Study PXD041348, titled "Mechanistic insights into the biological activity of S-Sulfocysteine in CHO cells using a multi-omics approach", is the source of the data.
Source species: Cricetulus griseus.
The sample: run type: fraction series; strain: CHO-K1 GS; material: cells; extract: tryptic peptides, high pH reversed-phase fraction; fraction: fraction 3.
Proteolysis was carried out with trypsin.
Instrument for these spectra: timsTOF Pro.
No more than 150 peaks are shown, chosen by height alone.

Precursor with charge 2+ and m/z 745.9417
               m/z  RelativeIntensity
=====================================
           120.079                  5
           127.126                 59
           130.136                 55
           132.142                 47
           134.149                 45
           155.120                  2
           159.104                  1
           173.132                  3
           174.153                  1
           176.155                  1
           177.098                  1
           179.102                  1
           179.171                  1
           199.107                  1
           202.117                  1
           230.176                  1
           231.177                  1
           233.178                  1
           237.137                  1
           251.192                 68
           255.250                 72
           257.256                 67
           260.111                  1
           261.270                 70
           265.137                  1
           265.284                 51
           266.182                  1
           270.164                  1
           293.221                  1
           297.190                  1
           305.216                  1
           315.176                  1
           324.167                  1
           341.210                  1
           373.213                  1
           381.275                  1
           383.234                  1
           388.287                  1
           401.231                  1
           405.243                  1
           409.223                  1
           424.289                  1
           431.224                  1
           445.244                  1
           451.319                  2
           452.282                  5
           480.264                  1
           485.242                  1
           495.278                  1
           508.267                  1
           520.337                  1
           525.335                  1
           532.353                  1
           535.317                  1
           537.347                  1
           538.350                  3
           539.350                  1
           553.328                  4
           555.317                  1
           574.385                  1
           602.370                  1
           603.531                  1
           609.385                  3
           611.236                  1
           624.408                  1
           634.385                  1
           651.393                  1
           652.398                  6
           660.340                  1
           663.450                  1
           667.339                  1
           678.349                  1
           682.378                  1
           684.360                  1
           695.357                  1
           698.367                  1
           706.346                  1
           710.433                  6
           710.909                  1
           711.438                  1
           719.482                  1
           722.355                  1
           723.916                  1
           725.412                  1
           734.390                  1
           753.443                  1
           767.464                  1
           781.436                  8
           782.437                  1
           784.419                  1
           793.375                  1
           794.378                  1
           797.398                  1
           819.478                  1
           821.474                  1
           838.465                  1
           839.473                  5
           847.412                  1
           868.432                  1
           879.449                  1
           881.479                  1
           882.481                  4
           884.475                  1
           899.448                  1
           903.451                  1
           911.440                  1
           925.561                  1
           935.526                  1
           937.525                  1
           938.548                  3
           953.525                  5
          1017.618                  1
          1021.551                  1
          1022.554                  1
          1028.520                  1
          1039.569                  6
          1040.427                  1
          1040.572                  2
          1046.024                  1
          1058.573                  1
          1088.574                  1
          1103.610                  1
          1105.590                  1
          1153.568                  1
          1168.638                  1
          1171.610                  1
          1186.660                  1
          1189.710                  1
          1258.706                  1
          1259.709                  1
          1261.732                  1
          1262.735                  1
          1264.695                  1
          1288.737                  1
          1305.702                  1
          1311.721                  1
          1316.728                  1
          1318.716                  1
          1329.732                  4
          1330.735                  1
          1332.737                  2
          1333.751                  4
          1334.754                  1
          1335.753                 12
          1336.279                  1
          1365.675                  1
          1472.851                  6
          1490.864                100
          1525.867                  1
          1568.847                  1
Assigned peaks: 451.319 y1 +K(tmtpro) | 538.350 y2 +S | 609.385 y3 +A | 710.433 y4 +T | 839.473 y5 +E | 938.548 y6 +V | 452.282 b1 +(tmtpro)-F | 553.328 b2 +T | 652.398 b3 +V | 781.436 b4 +E | 882.481 b5 +T | 953.525 b6 +A | 520.337 y2-H2O | 821.474 y5-H2O | 535.317 b2-H2O | 634.385 b3-H2O | 935.526 b6-H2O | 424.289 a1 | 525.335 a2 | 624.408 a3 | 753.443 a4 | 1490.864 p | 120.079 imm F | 127.126 reporter | 130.136 reporter | 132.142 reporter | 134.149 reporter | 539.350 y2 isotope | 711.438 y4 isotope | 782.437 b4 isotope
Matches:
- (tmtpro)-FTVETASK(tmtpro) [90%]
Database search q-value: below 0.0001 | From protein: DNA topoisomerase 2-alpha (TOP2A, P41515) | Protein positions: 176-183